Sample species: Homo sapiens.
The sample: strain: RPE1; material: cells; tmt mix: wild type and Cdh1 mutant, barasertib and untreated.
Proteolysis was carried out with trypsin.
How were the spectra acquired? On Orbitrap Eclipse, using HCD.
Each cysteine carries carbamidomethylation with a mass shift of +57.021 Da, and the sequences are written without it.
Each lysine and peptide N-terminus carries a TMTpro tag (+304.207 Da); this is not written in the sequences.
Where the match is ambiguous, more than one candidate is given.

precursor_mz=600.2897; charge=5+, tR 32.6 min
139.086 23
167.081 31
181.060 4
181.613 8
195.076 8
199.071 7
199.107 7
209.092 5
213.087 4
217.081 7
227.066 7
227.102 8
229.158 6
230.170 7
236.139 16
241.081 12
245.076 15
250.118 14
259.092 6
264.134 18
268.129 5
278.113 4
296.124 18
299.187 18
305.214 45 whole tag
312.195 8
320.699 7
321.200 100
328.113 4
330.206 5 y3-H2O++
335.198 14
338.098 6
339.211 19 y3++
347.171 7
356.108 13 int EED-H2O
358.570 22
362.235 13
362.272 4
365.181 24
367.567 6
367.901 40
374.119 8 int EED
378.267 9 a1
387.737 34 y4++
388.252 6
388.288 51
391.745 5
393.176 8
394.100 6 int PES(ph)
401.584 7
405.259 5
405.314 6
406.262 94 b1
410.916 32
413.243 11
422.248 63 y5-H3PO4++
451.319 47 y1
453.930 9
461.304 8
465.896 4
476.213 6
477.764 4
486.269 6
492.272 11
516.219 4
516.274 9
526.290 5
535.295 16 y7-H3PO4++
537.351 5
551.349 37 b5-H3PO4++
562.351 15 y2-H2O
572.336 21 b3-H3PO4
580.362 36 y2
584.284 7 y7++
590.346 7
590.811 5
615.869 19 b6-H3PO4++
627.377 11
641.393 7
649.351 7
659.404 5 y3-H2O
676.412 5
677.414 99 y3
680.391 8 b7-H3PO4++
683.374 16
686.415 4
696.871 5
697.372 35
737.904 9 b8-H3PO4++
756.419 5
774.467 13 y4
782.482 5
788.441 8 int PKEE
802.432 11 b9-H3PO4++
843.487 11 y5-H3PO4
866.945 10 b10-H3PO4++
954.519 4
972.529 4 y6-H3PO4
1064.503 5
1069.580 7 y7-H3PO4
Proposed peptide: TPS(ph)PKEEDEEPES(ph)PPEK
Confidence: 0.98
Mods: phosphorylation on S3 and phosphorylation on S13
Calculated mass: 2996.4126 Da
Error: -0.2 ppm
Backbone bonds with an ion: 6 of 16
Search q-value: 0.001
Species: Homo sapiens
Measured neutral mass: 2996.412 Da
Order not shown by the fragments: P2-E10, P11-S13